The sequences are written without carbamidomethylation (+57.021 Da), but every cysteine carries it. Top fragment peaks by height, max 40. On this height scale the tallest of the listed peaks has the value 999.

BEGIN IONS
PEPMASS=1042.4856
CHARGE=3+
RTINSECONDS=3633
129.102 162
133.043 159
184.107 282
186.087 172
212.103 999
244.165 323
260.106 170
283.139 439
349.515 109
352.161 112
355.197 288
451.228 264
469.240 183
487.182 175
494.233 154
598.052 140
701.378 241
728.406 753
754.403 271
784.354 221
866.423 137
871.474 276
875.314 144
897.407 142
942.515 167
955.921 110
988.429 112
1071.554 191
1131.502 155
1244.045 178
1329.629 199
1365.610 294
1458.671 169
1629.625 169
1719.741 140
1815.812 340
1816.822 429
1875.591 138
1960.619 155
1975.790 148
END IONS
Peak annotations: [(244.17, "y2 +PK"), (701.38, "y6"), (871.47, "y8 +AV"), (942.52, "y9 +A"), (1071.55, "y10 +E"), (1329.63, "y12 +EE"), (1458.67, "y13 +E"), (1815.81, "y16 +PME"), (988.43, "y17++ +C"), (186.09, "b2 +AN"), (283.14, "b3 +P"), (494.23, "b5 +NP"), (129.10, "y1-H2O"), (355.20, "y3-H2O"), (487.18, "internal PMEE"), (133.04, "Imm-C(cam)"), (1816.82, "y16 iso1")]
Leading candidate: ANPNPGQSVSVVCPMEEEEEAAVAEKEPK
P(correct): 0.90
PTMs: only the fixed ones | Calculated mass: 3124.4329 Da | Mass error: +0.7 ppm | Matched intensity: 42% | Taxon: Homo sapiens | Order taken from the database: A1-N2, N4-P5, G6-V12, P14-E16, A22-V23, A24-E27, P28-K29

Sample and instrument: Sample origin: Homo sapiens. Experimental condition: clinical group: histologically normal; time: adult; material: retina; extract: basic reversed-phase peptide fractionation; method: basic reversed-phase fractionation, LTQ Orbitrap Elite; fraction: 19. Fragmentation = HCD.